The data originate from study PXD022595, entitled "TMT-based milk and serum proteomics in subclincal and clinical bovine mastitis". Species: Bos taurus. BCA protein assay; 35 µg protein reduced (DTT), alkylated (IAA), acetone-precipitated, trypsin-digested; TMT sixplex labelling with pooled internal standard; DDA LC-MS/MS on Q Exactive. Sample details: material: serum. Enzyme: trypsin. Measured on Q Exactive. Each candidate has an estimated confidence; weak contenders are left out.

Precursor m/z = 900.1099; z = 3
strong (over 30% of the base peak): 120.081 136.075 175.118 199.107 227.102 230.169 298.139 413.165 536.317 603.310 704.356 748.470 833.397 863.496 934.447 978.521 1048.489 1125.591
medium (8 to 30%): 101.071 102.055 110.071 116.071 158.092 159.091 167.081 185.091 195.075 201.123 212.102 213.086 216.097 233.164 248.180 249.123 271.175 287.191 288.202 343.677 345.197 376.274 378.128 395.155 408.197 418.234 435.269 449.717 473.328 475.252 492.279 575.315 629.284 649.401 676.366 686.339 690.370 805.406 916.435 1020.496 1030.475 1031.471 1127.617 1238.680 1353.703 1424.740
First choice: [+229.1629]-GMGQTETNPEADLFDDVITFIR
Conf.: confident
Lower-ranked matches: n/a
Modified residues: a TMT 6/10/11-plex tag on the N-terminus
Matched intensity: 79%
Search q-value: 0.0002
Organism: Bos taurus
Order not fixed by the main ion series: P9-E10
Matched peaks: 227.102 int. PE, 1048.489 b8, 413.165 int. PEAD, 120.081 Imm-F, 175.118 y1, 230.169 cleaved tag, 1125.591 y9, 603.310 b4, 199.107 int. PE-CO, 833.397 b6, 978.521 y8, 748.470 y6, 863.496 y7, 536.317 y4, 934.447 b7, 704.356 b5, 298.139 int. PEA, 102.055 Imm-E, 649.401 y5, 418.234 b2, 475.252 b3, 1353.703 y11, 1238.680 y10, 378.128 int. FDD, 1424.740 y12, 435.269 y3, 1031.471 b8-NH3, 916.435 b7-H2O, 805.406 a6, 575.315 a4, 288.202 y2, 271.175 y2-NH3, 1030.475 b8-H2O, 1020.496 a8, 216.097 int. TN, 158.092 y1-NH3, 287.191 b1, 212.102 int. NP, 101.071 Imm-Q, 676.366 a5, 249.123 int. TF